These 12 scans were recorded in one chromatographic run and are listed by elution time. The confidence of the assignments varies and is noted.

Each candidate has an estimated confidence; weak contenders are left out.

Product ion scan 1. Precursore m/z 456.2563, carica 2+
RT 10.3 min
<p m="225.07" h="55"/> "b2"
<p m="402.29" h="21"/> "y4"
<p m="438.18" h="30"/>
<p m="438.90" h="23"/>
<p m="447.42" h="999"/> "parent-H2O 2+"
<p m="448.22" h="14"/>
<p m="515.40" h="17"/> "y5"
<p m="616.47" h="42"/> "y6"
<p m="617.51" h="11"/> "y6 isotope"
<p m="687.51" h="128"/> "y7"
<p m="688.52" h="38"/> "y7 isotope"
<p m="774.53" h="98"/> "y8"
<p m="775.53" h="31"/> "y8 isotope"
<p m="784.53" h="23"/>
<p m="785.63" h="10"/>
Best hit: HSATLVAGR (very high, 99%)
Share of listed intensity explained: 93% | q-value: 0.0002

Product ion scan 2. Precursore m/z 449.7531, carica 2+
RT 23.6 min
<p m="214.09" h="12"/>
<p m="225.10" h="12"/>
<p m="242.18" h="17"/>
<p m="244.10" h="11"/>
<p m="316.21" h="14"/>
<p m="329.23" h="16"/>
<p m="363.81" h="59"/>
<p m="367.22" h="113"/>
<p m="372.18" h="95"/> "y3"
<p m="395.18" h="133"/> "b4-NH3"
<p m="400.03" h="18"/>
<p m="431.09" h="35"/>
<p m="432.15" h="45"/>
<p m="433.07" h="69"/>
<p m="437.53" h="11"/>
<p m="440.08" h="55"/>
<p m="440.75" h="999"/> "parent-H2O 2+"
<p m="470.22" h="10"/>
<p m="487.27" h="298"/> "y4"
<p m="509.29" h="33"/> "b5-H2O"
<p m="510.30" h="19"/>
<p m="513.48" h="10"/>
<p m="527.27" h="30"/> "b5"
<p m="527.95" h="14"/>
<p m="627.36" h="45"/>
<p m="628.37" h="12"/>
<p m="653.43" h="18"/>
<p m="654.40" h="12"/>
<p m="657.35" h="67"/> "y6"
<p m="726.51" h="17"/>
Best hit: QLGIDPQK (high, 90%)
Share of listed intensity explained: 72% | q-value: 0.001

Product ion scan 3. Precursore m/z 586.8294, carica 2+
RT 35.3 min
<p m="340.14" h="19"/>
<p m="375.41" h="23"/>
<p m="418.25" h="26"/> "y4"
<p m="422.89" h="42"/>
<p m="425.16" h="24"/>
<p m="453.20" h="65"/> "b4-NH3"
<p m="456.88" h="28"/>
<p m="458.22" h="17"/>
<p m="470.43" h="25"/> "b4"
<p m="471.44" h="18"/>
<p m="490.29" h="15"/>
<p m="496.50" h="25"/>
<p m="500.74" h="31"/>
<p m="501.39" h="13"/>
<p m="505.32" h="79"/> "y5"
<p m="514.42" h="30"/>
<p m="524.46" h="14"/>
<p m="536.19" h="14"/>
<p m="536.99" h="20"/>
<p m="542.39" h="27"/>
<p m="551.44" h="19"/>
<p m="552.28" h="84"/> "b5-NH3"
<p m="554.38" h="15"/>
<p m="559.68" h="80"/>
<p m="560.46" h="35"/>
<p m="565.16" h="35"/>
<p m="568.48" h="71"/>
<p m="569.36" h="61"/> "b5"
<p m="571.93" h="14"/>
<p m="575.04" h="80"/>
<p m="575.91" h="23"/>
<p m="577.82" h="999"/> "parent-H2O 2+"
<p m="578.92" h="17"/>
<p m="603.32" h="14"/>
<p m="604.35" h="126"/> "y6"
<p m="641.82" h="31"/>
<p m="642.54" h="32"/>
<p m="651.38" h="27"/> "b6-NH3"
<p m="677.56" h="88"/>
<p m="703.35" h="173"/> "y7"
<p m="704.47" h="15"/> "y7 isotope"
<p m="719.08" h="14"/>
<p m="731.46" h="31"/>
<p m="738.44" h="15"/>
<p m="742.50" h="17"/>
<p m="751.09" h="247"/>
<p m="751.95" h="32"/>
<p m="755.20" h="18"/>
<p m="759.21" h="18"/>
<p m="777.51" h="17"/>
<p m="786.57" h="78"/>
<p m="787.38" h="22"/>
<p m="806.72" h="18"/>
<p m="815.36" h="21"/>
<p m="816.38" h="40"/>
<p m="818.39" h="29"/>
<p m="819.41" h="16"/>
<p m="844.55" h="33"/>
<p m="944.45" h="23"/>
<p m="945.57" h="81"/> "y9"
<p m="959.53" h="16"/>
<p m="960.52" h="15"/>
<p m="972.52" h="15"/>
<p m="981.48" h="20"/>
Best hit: QVEIVVSGVDK (very high, 99%)
Share of listed intensity explained: 51% | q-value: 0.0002

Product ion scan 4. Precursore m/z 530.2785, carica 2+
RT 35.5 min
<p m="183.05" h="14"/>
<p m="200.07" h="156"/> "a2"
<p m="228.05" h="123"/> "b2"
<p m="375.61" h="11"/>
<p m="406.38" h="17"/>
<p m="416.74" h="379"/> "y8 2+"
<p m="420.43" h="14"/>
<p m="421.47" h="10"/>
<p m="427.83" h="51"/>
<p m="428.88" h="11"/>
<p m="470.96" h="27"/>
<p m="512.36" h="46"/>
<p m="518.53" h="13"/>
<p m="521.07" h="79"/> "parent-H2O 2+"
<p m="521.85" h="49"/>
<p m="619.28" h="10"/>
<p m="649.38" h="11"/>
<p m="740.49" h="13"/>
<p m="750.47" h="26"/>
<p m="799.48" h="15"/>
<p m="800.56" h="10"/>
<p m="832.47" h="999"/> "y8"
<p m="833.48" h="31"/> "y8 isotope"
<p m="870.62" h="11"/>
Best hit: NIPLADASMK (low, 60%)

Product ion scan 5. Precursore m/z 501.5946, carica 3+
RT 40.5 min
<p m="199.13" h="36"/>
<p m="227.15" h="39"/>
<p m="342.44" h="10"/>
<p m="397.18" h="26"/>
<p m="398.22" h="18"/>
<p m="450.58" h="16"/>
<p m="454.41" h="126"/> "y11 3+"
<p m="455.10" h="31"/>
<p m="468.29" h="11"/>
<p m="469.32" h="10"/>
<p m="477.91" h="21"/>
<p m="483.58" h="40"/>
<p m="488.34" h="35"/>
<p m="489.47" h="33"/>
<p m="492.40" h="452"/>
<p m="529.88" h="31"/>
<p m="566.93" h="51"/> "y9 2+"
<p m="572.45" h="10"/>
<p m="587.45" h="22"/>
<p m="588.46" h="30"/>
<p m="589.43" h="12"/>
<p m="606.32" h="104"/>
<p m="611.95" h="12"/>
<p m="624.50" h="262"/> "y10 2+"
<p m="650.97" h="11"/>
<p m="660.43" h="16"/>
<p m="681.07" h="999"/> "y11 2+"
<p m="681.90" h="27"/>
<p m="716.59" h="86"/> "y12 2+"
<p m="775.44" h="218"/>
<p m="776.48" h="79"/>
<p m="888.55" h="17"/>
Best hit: AALDEIESEEIRK (high, 90%)
Share of listed intensity explained: 53% | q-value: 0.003

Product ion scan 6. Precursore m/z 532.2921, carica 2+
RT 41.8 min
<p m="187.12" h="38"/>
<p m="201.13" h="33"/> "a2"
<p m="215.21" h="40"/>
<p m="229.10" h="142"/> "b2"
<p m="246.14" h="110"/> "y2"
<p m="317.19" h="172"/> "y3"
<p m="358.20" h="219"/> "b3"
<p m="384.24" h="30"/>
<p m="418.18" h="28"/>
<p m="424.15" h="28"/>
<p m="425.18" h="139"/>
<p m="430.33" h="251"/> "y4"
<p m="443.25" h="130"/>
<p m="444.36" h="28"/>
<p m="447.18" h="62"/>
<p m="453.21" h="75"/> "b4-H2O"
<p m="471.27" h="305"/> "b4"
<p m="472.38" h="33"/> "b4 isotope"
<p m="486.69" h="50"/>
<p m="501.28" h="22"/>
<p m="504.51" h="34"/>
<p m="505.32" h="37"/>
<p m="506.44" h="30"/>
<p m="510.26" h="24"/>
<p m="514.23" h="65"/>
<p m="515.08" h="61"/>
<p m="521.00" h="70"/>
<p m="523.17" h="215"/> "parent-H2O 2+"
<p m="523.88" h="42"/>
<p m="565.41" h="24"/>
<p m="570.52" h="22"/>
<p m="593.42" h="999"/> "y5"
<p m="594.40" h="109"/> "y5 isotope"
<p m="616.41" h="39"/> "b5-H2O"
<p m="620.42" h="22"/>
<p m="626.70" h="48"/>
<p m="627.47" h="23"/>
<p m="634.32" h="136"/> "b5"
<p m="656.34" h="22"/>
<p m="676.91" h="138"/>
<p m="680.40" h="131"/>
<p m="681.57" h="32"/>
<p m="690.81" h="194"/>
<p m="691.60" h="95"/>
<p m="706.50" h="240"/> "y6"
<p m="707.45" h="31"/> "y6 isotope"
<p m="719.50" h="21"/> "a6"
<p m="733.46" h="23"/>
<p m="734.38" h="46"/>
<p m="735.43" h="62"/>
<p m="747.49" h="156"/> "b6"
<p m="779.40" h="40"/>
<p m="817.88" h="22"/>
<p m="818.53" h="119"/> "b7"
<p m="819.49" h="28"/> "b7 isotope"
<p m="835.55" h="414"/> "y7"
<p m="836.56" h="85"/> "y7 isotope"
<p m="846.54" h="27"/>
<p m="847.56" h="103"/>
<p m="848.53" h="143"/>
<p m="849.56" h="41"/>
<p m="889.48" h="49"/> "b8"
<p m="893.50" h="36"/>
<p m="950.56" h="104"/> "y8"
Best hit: IDEIYLAAR (very high, 99%)
Share of listed intensity explained: 64% | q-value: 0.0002

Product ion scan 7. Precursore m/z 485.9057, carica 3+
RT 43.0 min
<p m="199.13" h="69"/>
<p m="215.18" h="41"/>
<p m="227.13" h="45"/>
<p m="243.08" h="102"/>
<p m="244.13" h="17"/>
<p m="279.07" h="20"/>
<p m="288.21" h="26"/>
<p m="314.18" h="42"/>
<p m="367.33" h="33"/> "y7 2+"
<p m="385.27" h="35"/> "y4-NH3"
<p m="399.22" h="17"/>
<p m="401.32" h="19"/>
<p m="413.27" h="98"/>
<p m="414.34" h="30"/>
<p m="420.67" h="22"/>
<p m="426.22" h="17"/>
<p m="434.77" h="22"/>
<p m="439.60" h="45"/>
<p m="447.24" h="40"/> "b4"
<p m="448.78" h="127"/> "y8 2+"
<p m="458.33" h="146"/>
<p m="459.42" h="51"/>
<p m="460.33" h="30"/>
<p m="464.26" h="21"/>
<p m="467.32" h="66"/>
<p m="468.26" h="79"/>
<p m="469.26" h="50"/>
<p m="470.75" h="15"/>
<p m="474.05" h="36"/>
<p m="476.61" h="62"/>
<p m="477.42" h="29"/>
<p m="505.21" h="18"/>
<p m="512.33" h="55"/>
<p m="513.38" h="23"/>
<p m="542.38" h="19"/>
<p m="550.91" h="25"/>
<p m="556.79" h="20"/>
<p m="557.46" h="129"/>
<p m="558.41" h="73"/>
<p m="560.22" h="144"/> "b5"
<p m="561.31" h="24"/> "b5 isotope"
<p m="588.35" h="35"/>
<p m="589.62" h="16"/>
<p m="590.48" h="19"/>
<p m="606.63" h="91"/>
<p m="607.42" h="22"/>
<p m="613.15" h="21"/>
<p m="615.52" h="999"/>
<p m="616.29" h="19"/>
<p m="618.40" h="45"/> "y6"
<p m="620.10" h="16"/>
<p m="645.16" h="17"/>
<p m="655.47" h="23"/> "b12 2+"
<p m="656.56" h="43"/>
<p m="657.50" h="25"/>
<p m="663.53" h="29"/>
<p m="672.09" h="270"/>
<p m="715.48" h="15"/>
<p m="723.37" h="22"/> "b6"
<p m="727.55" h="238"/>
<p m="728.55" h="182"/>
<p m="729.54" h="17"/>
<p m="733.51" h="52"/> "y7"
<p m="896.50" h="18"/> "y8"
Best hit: GM(ox)EIIYDESALAK (high, 90%)
Share of listed intensity explained: 13% | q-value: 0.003

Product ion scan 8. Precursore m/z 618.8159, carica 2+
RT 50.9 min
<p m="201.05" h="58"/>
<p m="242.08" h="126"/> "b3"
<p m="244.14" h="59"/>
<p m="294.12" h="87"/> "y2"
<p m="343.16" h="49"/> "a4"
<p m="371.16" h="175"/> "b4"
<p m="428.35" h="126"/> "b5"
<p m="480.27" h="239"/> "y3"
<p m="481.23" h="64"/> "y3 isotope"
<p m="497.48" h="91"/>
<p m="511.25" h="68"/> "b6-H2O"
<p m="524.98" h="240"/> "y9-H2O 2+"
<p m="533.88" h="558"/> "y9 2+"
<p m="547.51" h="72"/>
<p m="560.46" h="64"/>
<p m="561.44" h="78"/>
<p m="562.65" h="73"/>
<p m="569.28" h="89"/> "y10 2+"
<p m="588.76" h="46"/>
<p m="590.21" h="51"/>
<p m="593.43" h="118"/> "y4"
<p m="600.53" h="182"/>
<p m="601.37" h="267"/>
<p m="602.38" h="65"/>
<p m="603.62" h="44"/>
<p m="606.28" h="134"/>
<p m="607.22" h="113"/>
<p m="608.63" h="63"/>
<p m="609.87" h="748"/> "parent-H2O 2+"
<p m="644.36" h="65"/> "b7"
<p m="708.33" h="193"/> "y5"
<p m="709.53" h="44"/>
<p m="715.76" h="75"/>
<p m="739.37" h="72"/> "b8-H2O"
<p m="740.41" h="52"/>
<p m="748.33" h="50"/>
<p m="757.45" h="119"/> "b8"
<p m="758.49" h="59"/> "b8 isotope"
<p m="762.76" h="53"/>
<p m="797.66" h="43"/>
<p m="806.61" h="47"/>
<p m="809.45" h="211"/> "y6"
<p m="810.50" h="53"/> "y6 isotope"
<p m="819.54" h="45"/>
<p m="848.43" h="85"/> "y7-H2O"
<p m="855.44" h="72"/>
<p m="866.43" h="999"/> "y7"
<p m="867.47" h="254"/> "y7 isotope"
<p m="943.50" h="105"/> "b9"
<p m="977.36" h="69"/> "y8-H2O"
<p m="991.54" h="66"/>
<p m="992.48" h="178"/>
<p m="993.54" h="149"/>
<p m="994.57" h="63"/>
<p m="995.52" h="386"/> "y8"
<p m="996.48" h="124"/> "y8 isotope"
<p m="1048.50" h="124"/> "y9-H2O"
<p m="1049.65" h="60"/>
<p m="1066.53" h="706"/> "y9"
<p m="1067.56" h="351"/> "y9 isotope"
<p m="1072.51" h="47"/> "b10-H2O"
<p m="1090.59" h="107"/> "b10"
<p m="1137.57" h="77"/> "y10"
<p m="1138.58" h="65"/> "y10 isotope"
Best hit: VAAEGTDIWFK (very high, 99%)
Share of listed intensity explained: 74% | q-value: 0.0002

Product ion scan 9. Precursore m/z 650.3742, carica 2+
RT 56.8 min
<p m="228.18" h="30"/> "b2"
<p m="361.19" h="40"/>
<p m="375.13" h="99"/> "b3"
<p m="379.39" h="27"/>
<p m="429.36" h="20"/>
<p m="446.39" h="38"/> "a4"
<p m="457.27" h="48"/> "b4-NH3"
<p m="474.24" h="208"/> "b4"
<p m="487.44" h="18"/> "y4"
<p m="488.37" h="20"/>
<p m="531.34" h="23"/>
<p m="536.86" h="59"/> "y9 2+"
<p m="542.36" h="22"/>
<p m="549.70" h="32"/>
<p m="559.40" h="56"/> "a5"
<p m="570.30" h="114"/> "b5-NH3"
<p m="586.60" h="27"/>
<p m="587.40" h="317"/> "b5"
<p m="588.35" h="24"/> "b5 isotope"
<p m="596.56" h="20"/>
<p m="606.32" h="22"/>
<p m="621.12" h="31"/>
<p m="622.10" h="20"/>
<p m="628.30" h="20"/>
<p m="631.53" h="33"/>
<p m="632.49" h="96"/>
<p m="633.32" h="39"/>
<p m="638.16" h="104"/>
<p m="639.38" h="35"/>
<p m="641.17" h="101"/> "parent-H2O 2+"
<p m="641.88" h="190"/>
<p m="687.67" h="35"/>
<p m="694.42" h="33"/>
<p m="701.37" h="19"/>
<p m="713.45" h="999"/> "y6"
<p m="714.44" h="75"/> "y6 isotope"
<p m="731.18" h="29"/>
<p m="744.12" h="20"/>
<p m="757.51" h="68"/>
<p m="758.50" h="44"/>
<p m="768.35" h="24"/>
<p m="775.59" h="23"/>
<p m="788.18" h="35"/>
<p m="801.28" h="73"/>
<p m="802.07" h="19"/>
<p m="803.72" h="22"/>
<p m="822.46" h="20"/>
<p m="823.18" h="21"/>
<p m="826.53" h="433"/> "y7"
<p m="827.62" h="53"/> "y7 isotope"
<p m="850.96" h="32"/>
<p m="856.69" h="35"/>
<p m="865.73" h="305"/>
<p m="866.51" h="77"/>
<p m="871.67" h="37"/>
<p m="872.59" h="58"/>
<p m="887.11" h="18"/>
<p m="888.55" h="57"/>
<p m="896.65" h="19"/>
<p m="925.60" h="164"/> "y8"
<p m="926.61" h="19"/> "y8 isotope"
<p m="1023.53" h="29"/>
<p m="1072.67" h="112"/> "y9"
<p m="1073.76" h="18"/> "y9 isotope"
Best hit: INFVLPEAQIR (very high, 99%)
Share of listed intensity explained: 60% | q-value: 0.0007

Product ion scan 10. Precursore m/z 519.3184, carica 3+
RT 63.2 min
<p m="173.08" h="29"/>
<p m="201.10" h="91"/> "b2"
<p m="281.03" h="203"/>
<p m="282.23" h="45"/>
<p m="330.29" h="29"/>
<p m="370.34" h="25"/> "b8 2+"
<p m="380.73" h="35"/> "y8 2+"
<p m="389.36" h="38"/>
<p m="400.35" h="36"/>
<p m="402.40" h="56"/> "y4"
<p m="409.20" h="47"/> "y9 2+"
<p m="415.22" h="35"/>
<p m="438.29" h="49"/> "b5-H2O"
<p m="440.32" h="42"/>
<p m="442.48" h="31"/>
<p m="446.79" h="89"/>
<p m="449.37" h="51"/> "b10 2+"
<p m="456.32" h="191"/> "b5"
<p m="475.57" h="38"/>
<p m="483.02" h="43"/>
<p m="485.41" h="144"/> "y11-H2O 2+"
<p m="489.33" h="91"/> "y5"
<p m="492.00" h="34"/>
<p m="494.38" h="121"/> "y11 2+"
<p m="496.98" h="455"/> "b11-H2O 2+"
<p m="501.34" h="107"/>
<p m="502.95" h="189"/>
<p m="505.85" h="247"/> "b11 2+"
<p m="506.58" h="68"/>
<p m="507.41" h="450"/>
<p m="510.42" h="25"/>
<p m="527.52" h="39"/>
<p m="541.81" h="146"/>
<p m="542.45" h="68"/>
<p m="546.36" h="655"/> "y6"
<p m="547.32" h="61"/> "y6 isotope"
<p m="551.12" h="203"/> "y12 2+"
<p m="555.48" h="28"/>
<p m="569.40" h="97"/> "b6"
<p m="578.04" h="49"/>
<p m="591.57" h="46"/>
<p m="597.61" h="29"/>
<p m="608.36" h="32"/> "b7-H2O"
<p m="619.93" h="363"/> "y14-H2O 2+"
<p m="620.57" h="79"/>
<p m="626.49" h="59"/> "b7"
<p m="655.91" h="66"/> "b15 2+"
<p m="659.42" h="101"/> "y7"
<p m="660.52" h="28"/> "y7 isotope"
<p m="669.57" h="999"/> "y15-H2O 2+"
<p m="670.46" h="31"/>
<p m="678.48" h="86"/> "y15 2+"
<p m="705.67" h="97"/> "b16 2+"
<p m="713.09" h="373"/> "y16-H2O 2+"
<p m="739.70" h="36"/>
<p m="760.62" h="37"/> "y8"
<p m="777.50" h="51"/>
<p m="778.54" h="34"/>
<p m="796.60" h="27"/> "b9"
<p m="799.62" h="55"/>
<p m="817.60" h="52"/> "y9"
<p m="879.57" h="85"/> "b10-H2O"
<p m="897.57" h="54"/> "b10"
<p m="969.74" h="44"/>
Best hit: ISVGVIGLGTIGSGVVK (very high, 99%)
Share of listed intensity explained: 69% | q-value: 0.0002

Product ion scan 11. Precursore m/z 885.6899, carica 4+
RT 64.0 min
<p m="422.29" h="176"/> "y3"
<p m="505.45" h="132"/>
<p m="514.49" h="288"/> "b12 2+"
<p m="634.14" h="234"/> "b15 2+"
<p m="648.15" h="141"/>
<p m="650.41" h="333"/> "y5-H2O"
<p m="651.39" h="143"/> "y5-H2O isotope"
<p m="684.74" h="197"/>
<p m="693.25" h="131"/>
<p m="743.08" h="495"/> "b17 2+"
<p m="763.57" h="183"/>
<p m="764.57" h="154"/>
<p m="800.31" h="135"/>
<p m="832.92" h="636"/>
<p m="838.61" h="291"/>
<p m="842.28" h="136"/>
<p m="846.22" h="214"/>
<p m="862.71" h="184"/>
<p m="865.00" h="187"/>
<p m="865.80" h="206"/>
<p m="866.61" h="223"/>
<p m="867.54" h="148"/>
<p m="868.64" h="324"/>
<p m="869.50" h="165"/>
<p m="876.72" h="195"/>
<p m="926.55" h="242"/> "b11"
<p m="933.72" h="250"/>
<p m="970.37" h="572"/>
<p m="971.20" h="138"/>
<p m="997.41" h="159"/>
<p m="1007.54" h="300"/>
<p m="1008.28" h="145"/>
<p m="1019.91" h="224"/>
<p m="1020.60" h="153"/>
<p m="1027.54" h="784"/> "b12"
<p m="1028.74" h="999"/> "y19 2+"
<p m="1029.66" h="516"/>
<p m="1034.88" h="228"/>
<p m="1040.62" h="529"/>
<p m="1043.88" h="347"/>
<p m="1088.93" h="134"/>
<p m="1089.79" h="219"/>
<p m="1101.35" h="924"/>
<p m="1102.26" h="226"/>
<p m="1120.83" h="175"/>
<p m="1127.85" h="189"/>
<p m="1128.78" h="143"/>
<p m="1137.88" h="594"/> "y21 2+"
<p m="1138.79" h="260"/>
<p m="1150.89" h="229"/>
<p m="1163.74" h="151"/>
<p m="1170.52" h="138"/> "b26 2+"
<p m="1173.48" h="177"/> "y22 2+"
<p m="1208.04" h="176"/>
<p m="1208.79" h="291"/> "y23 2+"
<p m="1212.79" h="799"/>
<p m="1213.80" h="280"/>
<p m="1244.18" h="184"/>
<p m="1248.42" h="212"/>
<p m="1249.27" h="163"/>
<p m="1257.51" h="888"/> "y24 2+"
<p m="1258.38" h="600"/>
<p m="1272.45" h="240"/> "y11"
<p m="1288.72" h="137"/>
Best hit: AGGHSFGGVGVTPAAFAPQATAITTANTGM(ox)NFVFQK (high, 90%)
Share of listed intensity explained: 32% | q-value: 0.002

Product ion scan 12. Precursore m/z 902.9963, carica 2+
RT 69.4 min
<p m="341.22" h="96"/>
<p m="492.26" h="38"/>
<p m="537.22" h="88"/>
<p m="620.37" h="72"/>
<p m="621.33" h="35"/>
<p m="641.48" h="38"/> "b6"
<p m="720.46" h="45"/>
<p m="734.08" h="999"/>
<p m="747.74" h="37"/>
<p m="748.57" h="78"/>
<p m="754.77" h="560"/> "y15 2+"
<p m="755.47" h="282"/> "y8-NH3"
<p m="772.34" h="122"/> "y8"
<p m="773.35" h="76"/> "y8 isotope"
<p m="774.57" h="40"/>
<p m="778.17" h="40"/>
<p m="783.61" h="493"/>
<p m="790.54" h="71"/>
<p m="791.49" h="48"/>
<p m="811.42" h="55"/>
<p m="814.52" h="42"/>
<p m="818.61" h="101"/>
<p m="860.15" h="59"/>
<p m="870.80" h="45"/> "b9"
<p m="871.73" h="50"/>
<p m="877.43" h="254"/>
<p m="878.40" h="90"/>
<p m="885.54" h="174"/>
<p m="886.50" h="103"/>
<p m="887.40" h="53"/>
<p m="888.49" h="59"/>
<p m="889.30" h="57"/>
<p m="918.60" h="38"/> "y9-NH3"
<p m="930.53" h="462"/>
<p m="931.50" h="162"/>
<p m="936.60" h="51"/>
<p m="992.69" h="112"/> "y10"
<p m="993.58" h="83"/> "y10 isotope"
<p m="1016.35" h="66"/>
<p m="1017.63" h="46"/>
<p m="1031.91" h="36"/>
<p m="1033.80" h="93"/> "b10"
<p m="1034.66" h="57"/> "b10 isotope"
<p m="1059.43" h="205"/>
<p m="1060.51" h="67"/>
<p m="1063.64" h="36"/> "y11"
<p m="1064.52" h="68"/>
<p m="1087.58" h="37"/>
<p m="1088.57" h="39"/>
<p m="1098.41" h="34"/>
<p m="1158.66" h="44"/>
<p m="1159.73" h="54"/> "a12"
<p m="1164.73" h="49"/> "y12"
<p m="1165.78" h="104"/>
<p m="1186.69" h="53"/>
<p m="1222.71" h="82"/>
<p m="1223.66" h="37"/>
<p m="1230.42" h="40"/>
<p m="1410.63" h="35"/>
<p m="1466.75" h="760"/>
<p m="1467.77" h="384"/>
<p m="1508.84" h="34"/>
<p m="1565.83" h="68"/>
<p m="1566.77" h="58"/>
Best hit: ALIPFVTAGYPGLGATEK (high, 90%)
Share of listed intensity explained: 21% | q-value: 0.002

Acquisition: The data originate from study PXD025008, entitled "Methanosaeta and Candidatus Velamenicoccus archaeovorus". The protease here was trypsin. The peptide ions were fragmented by CID; the mass spectrometer was LTQ Orbitrap Velos. Expect fragment mass errors of up to 0.5 m/z.